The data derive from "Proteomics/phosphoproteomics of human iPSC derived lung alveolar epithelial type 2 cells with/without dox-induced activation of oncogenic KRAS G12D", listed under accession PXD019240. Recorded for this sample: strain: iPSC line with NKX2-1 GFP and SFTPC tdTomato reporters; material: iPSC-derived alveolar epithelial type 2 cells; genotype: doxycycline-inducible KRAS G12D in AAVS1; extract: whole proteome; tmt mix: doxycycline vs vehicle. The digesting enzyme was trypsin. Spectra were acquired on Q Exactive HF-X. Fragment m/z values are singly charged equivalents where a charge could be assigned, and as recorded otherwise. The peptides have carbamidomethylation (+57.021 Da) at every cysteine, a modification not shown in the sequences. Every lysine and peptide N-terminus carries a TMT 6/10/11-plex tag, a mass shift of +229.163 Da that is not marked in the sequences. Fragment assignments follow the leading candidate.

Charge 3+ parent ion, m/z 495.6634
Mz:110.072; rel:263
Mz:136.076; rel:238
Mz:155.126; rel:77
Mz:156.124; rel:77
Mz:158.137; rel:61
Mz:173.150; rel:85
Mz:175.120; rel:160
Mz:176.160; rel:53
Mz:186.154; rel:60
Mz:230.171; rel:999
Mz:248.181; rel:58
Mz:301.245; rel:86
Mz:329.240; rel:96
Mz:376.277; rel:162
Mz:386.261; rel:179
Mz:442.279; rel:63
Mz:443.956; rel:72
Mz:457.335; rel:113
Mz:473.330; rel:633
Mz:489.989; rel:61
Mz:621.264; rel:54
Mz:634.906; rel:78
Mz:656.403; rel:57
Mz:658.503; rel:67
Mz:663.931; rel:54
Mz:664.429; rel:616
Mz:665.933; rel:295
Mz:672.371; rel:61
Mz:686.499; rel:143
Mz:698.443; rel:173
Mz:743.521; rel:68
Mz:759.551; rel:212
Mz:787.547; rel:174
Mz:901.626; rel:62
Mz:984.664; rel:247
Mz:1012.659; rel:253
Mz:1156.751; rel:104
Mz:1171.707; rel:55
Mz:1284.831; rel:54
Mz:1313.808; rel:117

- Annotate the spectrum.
  376.277 -> y1, 473.330 -> y2, 698.443 -> y4, 1156.751 -> y6, 329.240 -> b1, 686.499 -> b2, 787.547 -> b3, 1012.659 -> b5, 301.245 -> a1, 658.503 -> a2, 759.551 -> a3, 984.664 -> a5, 489.989 -> parent-NH3(3+), 230.171 -> cleaved tag

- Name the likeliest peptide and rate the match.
  VKTPQPK
How sure: confident

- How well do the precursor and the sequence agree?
  A theoretical m/z of 495.6638 puts the error at -0.7 ppm.

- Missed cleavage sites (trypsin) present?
  Yes; the enzyme missed 1, after K2.

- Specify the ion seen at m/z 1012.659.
  m/z 1012.659 is labelled b5, which refers to the first 5 residues (VKTPQ), charge 1+.